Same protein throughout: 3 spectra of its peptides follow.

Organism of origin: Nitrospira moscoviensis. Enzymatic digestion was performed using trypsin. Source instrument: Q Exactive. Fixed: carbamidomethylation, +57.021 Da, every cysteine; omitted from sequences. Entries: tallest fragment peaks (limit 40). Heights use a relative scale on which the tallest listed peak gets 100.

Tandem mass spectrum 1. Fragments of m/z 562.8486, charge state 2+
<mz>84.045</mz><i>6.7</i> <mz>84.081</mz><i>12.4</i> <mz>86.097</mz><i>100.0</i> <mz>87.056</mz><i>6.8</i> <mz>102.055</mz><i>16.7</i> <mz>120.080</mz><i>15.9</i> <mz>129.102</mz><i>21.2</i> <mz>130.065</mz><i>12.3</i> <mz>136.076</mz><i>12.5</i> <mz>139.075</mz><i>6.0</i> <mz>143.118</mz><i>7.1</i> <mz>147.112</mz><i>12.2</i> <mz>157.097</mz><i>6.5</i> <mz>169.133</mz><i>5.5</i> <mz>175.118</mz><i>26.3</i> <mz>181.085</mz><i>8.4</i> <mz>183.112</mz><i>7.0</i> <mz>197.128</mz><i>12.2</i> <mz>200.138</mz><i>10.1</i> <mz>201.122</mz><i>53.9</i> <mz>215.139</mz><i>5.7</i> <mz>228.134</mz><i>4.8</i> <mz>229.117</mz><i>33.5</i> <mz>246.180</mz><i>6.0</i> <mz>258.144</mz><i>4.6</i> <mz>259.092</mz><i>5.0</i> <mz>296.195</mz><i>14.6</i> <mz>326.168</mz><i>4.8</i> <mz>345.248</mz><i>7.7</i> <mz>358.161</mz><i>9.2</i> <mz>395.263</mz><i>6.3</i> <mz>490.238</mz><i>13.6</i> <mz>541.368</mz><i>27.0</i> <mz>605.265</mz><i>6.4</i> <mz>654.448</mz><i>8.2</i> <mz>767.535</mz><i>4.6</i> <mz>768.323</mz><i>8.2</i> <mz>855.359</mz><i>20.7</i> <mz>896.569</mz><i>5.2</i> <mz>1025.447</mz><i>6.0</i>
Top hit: VEEILPVVVK
P(correct): 99%
Matched peaks:
mz,ion
147.112,y1+
246.180,y2+
345.248,y3+
541.368,y5+
654.448,y6+
767.535,y7+
896.569,y8+
229.117,b2+
358.161,b3+
129.102,y1-H2O+
201.122,a2+
169.133,int. PV-CO
197.128,int. PV
259.092,int. EE
296.195,int. PVV
395.263,int. PVVV
84.045,immonium E-H2O
84.081,immonium K-NH3
86.097,immonium L/I
102.055,immonium E

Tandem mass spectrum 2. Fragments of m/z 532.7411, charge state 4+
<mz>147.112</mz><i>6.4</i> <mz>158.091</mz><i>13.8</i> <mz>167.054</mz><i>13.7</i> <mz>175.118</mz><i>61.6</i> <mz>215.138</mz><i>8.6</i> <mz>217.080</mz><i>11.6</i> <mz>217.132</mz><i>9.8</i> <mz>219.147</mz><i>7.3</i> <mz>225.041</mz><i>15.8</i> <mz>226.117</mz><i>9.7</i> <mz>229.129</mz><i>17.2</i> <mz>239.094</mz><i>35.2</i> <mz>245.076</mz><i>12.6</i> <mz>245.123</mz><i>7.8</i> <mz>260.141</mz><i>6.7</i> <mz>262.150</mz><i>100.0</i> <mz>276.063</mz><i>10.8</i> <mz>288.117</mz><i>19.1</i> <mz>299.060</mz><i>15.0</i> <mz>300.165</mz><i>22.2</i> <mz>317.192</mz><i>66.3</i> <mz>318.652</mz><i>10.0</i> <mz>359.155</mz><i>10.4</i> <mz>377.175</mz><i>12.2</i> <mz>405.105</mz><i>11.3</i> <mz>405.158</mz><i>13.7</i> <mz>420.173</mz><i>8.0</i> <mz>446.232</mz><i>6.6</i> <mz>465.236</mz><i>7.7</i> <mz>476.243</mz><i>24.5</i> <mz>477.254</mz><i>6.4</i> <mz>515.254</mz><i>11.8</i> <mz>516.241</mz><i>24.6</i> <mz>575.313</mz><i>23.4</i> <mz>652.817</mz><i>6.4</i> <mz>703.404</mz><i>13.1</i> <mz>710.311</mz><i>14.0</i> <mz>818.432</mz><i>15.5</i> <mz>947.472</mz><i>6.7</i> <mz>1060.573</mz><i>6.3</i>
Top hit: MKCPFCDELEDKVVDSR
P(correct): 99%
Matched peaks:
mz,ion
175.118,y1+
262.150,y2+
377.175,y3+
476.243,y4+
575.313,y5+
703.404,y6+
818.432,y7+
947.472,y8+
652.817,y11++
260.141,b2+
420.173,b3+
158.091,y1-NH3+
245.123,y2-NH3+
465.236,y8-H2O++
217.080,int. DE-CO
245.076,int. DE
276.063,int. CD
405.105,int. CDE
405.158,int. CPF

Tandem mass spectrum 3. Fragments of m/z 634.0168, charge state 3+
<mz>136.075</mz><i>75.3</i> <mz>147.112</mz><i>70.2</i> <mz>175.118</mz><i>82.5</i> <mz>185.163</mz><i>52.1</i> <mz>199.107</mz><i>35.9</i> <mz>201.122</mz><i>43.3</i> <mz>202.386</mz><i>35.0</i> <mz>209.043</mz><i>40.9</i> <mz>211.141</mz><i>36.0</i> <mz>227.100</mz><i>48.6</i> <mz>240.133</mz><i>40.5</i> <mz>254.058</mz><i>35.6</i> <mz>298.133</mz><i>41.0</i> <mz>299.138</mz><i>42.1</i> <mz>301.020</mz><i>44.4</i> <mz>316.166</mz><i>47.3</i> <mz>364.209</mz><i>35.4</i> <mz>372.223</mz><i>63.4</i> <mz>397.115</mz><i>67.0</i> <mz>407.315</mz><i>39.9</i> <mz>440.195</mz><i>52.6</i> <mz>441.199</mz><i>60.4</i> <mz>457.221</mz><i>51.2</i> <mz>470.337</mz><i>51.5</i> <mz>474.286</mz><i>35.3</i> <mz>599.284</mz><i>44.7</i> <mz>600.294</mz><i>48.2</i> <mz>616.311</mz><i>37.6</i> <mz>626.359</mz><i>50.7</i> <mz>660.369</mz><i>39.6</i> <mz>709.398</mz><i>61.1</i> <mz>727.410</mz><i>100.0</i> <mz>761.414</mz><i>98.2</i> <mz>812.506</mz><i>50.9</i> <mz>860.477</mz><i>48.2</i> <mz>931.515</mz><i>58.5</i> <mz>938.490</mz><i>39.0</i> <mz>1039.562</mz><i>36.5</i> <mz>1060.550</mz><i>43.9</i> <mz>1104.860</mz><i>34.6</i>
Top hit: RPISTATIEAVTDRIEK
P(correct): 99%
Matched peaks:
mz,ion
147.112,y1+
660.369,y5+
761.414,y6+
860.477,y7+
931.515,y8+
1060.550,y9+
626.359,b6+
727.410,b7+
364.209,b7++
175.118,b3-H2O++
709.398,b7-H2O+

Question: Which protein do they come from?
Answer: Transcriptional repressor NrdR (nrdR, A0A0K2G6T1).

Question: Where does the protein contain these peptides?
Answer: MKCPFCDELEDKVVDSR (1-17), VEEILPVVVK (44-53), RPISTATIEAVTDRIEK (77-93).

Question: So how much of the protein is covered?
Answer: They cover 44 of 154 residues (29%).